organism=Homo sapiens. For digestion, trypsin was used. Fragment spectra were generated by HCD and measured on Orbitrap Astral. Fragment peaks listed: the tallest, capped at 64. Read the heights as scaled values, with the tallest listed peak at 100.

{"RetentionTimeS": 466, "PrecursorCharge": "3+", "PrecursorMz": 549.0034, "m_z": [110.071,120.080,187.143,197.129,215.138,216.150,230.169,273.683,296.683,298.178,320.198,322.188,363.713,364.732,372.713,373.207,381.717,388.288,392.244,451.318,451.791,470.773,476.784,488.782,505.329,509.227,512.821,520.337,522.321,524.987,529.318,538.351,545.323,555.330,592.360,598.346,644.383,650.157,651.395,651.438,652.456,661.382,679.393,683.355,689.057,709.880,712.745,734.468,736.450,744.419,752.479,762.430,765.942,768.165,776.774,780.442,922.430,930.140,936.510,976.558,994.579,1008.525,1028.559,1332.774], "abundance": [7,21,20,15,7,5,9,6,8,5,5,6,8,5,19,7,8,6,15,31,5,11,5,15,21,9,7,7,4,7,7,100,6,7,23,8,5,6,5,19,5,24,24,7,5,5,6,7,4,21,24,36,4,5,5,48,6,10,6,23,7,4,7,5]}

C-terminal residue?
Lysine (K).

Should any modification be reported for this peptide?
Yes, it bears a TMTpro tag on the N-terminus and a TMTpro tag on K10.

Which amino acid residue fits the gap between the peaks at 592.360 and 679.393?
The gap is 87.033, which matches serine (S), residue mass 87.032.

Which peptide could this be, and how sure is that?
[+304.2071]-SLSSTLTLSK[+304.2071]
Conf.: 0.99

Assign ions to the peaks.
internal TL-CO 187.143, internal TL-H2O 197.129, internal TL 215.138, b1 392.244, y1 451.318, b2 505.329, y2-H2O 520.337, y2 538.351, b3 592.360, a4 651.395, y3 651.438, b4-H2O 661.382, b4 679.393, y4-H2O 734.468, y4 752.479, b5-H2O 762.430, b5 780.442, b7-H2O 976.558, b7 994.579